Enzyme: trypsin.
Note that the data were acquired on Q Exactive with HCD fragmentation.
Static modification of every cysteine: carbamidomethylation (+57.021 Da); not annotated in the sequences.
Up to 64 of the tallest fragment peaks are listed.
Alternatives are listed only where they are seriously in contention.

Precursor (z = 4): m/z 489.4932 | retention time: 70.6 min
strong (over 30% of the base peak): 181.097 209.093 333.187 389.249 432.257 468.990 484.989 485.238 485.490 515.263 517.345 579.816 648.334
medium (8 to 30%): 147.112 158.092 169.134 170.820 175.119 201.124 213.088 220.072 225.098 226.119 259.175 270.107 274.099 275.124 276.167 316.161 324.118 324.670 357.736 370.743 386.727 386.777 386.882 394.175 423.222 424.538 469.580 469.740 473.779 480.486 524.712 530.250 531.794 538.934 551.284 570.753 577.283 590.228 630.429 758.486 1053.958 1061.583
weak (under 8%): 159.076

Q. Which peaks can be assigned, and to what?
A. 175.119 [y(1) +R], 276.167 [y(2) +T], 389.249 [y(3) +I], 517.345 [y(4) +K], 259.175 [y(4)²⁺], 630.429 [y(5) +I], 758.486 [y(6) +Q], 473.779 [y(8)²⁺ +GM], 1061.583 [y(9) +D], 579.816 [y(10)²⁺ +P], 386.882 [y(10)³⁺], 515.263 [y(13)³⁺ +M[Oxidation]TH], 577.283 [y(15)³⁺ +DA], 226.119 [b(2) +QP], 158.092 [y(1)-NH3], 370.743 [y(6)-H2O²⁺], 209.093 [b(2)-NH3], 324.118 [b(3)-NH3], 394.175 [b(4)-H2O], 524.712 [b(10)-H2O²⁺], 590.228 [b(11)-H2O²⁺], 484.989 [precursor-H2O⁴⁺], 485.238 [precursor-NH3⁴⁺], 213.088 [int(PD)], 270.107 [int(PDG)], 485.490 [precursor-NH3⁴⁺ isotope]

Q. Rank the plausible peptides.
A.
1. QPDAM[Oxidation]THPDGMQIKITR [confident, 99%]

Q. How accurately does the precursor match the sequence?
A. Against the calculated m/z of 489.4923, the error is +1.9 ppm.

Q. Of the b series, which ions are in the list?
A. b2.

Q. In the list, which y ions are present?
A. y1, y2, y3, y4, y5, y6, y8, y9, y10, y13 and y15.